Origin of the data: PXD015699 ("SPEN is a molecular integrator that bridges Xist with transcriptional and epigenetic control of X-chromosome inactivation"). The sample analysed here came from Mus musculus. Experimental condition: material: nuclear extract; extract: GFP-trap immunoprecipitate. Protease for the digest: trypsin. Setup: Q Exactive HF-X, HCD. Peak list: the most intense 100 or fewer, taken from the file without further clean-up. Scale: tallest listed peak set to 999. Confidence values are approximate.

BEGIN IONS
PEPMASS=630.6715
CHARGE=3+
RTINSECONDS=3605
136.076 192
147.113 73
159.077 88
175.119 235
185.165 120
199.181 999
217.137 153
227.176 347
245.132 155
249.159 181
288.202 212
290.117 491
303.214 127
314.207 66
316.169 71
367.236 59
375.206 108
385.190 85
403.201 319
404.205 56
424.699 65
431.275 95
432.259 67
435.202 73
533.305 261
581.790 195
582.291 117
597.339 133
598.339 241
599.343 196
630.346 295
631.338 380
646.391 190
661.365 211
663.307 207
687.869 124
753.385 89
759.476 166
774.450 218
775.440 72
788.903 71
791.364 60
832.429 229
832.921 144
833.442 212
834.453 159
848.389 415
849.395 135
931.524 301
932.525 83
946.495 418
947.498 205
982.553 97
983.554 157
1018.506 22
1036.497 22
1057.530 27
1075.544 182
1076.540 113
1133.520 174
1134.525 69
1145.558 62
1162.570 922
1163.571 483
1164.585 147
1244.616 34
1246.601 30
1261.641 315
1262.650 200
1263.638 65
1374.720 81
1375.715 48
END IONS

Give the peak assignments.
159.077  internal-SA
175.119  y1
199.181  a2
217.137  internal-ML-28
227.176  b2
245.132  internal-ML
290.117  internal-SAM
303.214  y2
314.207  b3
316.169  internal-AML
367.236  b4-18
403.201  internal-LSAM
404.205  internal-LSAM iso1
431.275  y3
581.790  y10^2
582.291  y10^2 iso1
661.365  y5
687.869  y12^2
753.385  y13^2
774.450  y6
788.903  y14^2
832.429  y15^2
946.495  y8
947.498  y8 iso1
1057.530  y9-18
1075.544  y9
1076.540  y9 iso1
1145.558  y10-17
1162.570  y10
1163.571  y10 iso1
1244.616  y11-17
1261.641  y11
1262.650  y11 iso1
1374.720  y12
1375.715  y12 iso1

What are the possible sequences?
- LLSAMLVSEGDLTEQKR, 0.99

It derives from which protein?
Sister chromatid cohesion protein PDS5 homolog A (Pds5a, Q6A026), residues 862 to 878.